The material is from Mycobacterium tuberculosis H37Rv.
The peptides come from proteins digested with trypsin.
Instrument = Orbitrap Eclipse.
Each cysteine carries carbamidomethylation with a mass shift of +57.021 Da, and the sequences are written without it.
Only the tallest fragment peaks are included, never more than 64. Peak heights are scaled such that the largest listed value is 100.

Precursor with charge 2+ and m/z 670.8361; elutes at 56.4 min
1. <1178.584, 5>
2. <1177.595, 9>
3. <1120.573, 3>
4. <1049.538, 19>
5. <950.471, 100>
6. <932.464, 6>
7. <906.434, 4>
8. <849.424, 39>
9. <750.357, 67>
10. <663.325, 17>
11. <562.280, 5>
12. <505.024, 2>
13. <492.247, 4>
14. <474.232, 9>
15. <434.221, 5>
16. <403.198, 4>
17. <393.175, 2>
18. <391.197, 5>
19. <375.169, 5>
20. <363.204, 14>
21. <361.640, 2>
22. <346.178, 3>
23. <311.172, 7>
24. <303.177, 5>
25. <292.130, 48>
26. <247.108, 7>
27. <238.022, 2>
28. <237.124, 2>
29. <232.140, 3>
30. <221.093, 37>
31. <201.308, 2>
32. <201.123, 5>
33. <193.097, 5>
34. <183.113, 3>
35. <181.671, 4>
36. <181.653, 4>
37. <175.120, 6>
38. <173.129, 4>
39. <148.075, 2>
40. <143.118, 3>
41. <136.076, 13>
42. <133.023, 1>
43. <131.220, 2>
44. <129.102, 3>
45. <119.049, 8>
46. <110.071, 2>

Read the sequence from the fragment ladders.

The precursor is at m/z 670.8361, its charge is 2+, and its neutral mass is 1339.658 Da.

y fragments, read from the C-terminus, starting with one water and one proton (19.018):
y1 175.120: +156.102 = R
y2 232.140: +57.020 = G
y3 303.177: +71.037 = A
y4 434.221: +131.044 = M
y5 562.280: +128.059 = Q
y6 663.325: +101.045 = T
y7 750.357: +87.032 = S
y8 849.424: +99.067 = V
y9 950.471: +101.047 = T
y10 1049.538: +99.067 = V
y11 1120.573: +71.035 = A
y12 1177.595: +57.022 = G
Whole peptide (MH+) minus the last y ion: 163.07 = Y

The b-ion series, read from the N-terminus, with a start of 1.007 (one proton):
b2 221.093: +220.086 = a gap that fits G + Y (order open)
b3 292.130: +71.037 = A
b4 391.197: +99.067 = V
b5 492.247: +101.050 = T

Spectrum assigned to YGAVTVSTQMAGR (calc. 1339.655 Da).

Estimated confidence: 0.99
Fragment ions:
175.120  y1+ +R
232.140  y2+ +G
303.177  y3+ +A
434.221  y4+ +M
562.280  y5+ +Q
663.325  y6+ +T
750.357  y7+ +S
849.424  y8+ +V
950.471  y9+ +T
1049.538  y10+ +V
1120.573  y11+ +A
1177.595  y12+ +G
221.093  b2+ +YG
292.130  b3+ +A
391.197  b4+ +V
492.247  b5+ +T
932.464  y9-H2O+
474.232  b5-H2O+
193.097  a2+
363.204  a4+
173.129  int. VT-CO
183.113  int. VT-H2O
201.123  int. VT
136.076  imm(Y)